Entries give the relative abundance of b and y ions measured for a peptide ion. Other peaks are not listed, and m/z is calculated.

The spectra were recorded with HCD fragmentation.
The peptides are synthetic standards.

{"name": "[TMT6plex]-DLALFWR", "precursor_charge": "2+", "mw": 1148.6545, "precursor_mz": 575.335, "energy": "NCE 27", "x": [175.119,345.197,361.198,458.281,508.267,529.318,621.351,642.402,692.388,789.471,805.472,975.550], "abundance": [9999,5698,800,1600,900,3501,900,7699,1400,8598,3401,1700], "assignment": ["y1","b1","y2","b2","y3","b3","y4","b4","y5","b5","y6","b6"]}

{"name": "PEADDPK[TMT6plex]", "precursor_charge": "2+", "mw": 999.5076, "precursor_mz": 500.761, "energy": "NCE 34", "x": [227.103,298.140,376.276,413.167,473.328,528.194,588.355,703.382,774.419,903.462], "abundance": [3100,900,800,900,9999,1700,1200,900,2099,800], "assignment": ["b2","b3","y1","b4","y2","b5","y3","y4","y5","y6"]}

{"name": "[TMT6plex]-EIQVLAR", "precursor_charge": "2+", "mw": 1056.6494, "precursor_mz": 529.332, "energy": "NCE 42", "x": [175.119,246.156,359.213,458.309,472.297,586.367,600.355,699.424,812.508], "abundance": [9101,1100,3899,700,3999,1000,9999,6899,1300], "assignment": ["y1","y2","b1","y4","b2","y5","b3","b4","b5"]}